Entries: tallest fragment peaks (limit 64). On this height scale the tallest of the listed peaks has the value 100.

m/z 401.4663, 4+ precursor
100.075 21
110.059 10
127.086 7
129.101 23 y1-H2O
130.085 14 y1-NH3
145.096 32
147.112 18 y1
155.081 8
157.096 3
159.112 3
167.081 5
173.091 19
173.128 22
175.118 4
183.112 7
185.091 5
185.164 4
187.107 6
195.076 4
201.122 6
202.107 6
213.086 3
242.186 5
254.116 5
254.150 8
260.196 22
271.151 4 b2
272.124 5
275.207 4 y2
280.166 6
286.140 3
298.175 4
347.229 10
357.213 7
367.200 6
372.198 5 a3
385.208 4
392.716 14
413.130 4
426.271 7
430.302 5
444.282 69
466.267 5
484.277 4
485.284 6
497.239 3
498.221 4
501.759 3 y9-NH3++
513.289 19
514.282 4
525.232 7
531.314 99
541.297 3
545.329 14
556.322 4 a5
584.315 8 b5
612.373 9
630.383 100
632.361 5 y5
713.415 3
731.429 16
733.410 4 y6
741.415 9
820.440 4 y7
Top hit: NRELAQASTDELKK - strong
Modifications: none; Intensity explained: 13%; Taxon: Pisum sativum; Order taken from the database: N1-R2, E3-A5, Q6-A7, D10-L12

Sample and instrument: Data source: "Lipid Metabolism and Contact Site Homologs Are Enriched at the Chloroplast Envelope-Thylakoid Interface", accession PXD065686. The sample comes from Lathyrus oleraceus. Sample conditions: material: chloroplast membrane fraction; extract: sucrose gradient membrane fraction, in-gel tryptic digest. Protease for the digest: trypsin. Spectrometer: Orbitrap Eclipse.